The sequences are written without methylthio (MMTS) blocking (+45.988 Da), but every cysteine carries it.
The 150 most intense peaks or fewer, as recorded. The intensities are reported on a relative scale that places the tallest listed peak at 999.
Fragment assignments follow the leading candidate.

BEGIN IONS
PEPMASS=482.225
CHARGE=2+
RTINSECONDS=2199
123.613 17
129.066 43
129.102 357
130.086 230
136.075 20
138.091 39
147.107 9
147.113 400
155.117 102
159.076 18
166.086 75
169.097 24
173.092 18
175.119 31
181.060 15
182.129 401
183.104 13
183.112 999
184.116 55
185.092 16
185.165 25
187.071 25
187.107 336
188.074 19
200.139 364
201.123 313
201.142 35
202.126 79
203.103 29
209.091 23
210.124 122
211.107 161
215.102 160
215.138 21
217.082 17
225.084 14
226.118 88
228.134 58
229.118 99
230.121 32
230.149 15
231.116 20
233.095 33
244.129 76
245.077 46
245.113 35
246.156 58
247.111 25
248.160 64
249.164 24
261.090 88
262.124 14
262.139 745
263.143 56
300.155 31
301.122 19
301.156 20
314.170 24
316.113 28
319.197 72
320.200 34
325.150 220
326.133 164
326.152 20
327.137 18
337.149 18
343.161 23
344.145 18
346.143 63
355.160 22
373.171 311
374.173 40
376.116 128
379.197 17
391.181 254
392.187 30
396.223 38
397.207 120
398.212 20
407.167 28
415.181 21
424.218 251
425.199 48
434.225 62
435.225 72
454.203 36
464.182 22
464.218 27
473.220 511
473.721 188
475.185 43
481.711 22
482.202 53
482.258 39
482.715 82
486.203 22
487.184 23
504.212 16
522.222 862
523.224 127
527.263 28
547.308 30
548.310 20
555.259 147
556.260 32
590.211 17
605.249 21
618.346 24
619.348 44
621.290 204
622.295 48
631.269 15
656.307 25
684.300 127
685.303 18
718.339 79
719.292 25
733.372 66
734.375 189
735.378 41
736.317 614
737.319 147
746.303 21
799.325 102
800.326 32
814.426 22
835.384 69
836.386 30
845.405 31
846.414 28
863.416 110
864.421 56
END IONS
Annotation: y1 +K (147.113) | y2 +D (262.139) | y3 +E (391.181) | y4 +M (522.222) | y5 +V (621.290) | y6 +D (736.317) | y7 +V (835.384) | b2 +QV (228.134) | b3 +D (343.161) | y1-H2O (129.102) | y1-NH3 (130.086) | y2-H2O (244.129) | y2-NH3 (245.113) | y3-H2O (373.171) | y4-H2O (504.212) | y6-NH3 (719.292) | b2-H2O (210.124) | b2-NH3 (211.107) | b3-H2O (325.150) | b3-NH3 (326.133) | b4-H2O (424.218) | b4-NH3 (425.199) | b5-H2O (555.259) | b6-H2O (684.300) | b7-H2O (799.325) | a2 (200.139) | prec-H2O++ (473.220) | int(VD-CO) (187.107) | int(VD) (215.102) | int(ED-CO) (217.082) | int(VM) (231.116) | int(ME-CO) (233.095) | int(ED) (245.077) | int(ME) (261.090) | int(VDV) (314.170) | int(DVM) (346.143) | int(MED) (376.116) | int(DVME) (475.185) | a2 M+1 (201.142) | y2 M+1 (263.143) | b3-H2O M+1 (326.152) | b3-NH3 M+1 (327.137) | y3-H2O M+1 (374.173) | y3 M+1 (392.187) | prec-H2O++ M+1 (473.721) | y4 M+1 (523.224) | b5-H2O M+1 (556.260) | y5 M+1 (622.295) | b6-H2O M+1 (685.303) | y6 M+1 (737.319) | b7-H2O M+1 (800.326) | y7 M+1 (836.386)
Putative peptide: QVDVMEDK
Match confidence: 0.99
Other contenders: none in contention
Explained intensity: 64%
Bond coverage: 7 of 7
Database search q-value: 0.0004
Source protein: Putative rRNA methyltransferase (AXG93_1774s1070, A0A176W1Q6)
Location: 416-423
Cleavage: one end was not made by the enzyme

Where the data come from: The material is from Marchantia polymorpha. The enzyme used for digestion was trypsin. Acquired on Orbitrap Exploris 480 with HCD.